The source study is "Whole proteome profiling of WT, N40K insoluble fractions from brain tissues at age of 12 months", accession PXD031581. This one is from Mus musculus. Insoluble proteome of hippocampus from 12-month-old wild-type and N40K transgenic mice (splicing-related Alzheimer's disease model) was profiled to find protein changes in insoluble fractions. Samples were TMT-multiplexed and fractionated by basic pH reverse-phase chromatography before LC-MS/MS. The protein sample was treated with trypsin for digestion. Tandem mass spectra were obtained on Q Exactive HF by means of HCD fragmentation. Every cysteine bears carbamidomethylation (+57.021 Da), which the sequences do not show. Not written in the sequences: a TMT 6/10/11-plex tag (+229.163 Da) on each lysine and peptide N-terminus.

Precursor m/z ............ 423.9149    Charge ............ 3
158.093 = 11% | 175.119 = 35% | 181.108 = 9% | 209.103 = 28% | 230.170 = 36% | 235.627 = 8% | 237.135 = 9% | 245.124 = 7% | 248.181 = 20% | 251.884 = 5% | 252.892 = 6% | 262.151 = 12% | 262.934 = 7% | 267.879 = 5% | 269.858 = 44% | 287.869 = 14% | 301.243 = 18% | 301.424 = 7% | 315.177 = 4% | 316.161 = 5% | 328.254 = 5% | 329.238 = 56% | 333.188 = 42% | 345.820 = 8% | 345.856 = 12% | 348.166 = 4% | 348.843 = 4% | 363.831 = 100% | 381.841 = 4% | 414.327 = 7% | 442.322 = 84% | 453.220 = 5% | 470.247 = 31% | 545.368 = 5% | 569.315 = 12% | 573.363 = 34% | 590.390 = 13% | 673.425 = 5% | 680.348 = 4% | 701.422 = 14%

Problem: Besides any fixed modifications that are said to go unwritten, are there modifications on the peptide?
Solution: Nope.

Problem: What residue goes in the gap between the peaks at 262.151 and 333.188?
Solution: The gap equals 71.037 and corresponds to alanine (A), which has a residue mass of 71.037.

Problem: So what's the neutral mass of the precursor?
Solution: Applying (m/z − 1.00728) × 3 yields 1268.723 Da.

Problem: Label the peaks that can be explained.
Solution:
442.322	b2
329.238	b1
333.188	y3
230.170	tag ion
175.119	y1
573.363	b3
470.247	y4
209.103	int HA
301.243	a1
701.422	b4
262.151	y2
569.315	y5
158.093	y1-NH3
237.135	int VH
181.108	int HA-CO
235.627	y4^2
245.124	y2-NH3
414.327	a2
673.425	a4
545.368	a3
316.161	y3-NH3
453.220	y4-NH3
680.348	y6-NH3
315.177	y3-H2O

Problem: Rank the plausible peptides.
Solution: VLMQVHASR
Confidence: 0.99

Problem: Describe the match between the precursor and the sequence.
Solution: Calc. m/z 423.9148, error +0.2 ppm.

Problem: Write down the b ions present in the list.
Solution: b1, b2, b3 and b4.